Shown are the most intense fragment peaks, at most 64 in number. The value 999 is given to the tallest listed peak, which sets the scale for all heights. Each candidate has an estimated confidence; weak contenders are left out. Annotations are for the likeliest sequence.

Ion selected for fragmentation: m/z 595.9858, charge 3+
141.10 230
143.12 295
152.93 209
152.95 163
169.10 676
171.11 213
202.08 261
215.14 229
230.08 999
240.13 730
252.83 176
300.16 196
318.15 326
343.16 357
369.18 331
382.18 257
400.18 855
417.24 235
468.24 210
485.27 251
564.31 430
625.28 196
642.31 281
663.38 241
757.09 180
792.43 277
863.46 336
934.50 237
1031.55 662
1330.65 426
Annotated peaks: 417.24 -> y4 | 564.31 -> y5 | 663.38 -> y6 | 792.43 -> y7 | 863.46 -> y8 | 934.50 -> y9 | 1031.55 -> y10 | 230.08 -> b2 | 343.16 -> b3 | 400.18 -> b4 | 642.31 -> b6 | 382.18 -> b4-H2O | 202.08 -> a2 | 141.10 -> PA-CO internal | 143.12 -> LG-CO internal | 169.10 -> PA internal | 171.11 -> LG internal | 240.13 -> PAA internal | 300.16 -> GIE internal | 369.18 -> PAAE internal | 468.24 -> PAAEV internal
Likeliest peptide: (cam)-GDLGIEIPAAEVFAAQK
How sure: medium, 75%

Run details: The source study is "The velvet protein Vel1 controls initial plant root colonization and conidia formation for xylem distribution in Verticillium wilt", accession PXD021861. Sample organism: Verticillium dahliae JR2. Sample details: strain: JR2; material: mycelium; medium: potato dextrose medium; time: 72 h growth; extract: GFP-Trap affinity pull-down. Protein digestion was performed with trypsin. Which instrument? Q Exactive HF. Peaks come from MaxQuant's processed lists, in which most multiply charged fragments are given as 1+.